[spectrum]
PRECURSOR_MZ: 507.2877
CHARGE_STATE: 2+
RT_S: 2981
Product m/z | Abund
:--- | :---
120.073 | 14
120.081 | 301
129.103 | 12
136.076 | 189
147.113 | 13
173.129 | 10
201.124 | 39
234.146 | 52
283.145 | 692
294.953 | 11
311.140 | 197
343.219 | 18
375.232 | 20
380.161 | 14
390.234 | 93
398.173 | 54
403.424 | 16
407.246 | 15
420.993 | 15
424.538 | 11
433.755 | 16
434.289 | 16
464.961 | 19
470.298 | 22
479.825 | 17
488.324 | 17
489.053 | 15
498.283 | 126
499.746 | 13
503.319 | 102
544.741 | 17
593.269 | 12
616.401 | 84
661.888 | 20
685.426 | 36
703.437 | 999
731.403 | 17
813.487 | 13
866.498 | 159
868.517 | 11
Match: FYSLLGVSK (prob. 0.99)
Chemical formula: C49H76N10O13
Intensity explained: 91%
Backbone bonds with an ion: 7 of 8
Organism: Homo sapiens
Observed mass: 1012.561 Da
Annotated peaks:
- 120.081: imm F
- 129.103: y1-H2O
- 136.076: imm Y
- 147.113: y1
- 173.129: internal-SL-CO
- 201.124: internal-SL
- 234.146: y2
- 283.145: a2
- 311.140: b2
- 343.219: y7-H2O++
- 380.161: b3-H2O
- 390.234: y4
- 398.173: b3
- 433.755: y8++
- 498.283: parent-H2O++
- 503.319: y5
- 616.401: y6
- 685.426: y7-H2O
- 703.437: y7
- 866.498: y8

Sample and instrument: Species: Homo sapiens. Fragmentation was done with HCD.